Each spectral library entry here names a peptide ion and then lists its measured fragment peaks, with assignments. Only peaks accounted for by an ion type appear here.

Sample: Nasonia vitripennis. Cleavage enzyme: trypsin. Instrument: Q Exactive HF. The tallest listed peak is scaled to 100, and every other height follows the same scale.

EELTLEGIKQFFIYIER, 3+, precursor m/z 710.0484
1243.68   30.9% (y9), 1123.59   15.2% (b10-18), 1115.59   76.5% (y8), 987.53   57.7% (y7), 935.53   28.6% (y15^2),
878.98   45.4% (y14^2), 840.46   75.2% (y6), 828.46   45.5% (y13^2), 771.92   29.1% (y12^2), 763.41   21.5% (y12-17^2),
762.91   20.0% (y12-18^2), 754.36   16.0% (b7-18), 707.40   19.9% (y11^2), 693.39   77.1% (y5), 622.34   23.4% (y9^2),
580.31   100.0% (y4), 455.21   51.7% (b4-18), 417.25   27.2% (y3), 354.16   14.9% (b3-18), 300.15   18.9% (int(LEG)),
259.09   48.1% (b2), 243.13   17.3% (int(EL)), 241.08   26.8% (b2-18), 231.10   41.0% (a2), 215.14   34.4% (int(LT)),
197.13   14.8% (int(LT-18)), 187.14   39.2% (int(LT-28)), 175.12   39.5% (y1)
Estimated probability: 0.99

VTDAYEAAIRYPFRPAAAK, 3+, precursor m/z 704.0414
1020.55   5.3% (y9), 1006.52   94.3% (y18^2 13C), 1006.02   64.9% (y18^2), 997.52   6.7% (y18-17^2), 997.01   4.9% (y18-18^2),
955.50   100.0% (y17^2), 947.48   13.5% (b17^2 13C), 946.98   10.2% (b17^2), 897.98   38.4% (y16^2), 862.47   37.1% (y15^2),
857.49   4.5% (y8), 780.93   28.1% (y14^2), 716.41   20.1% (y13^2), 680.89   5.8% (y12^2), 387.18   4.5% (b4),
316.15   13.9% (b3), 298.14   12.8% (b3-18), 288.12   5.9% (int(TDA)), 217.08   6.7% (int(TD)), 201.12   29.0% (b2),
201.09   4.3% (int(EA)), 183.11   5.3% (b2-18), 173.13   37.9% (a2), 147.11   11.7% (y1)
Estimated probability: 0.99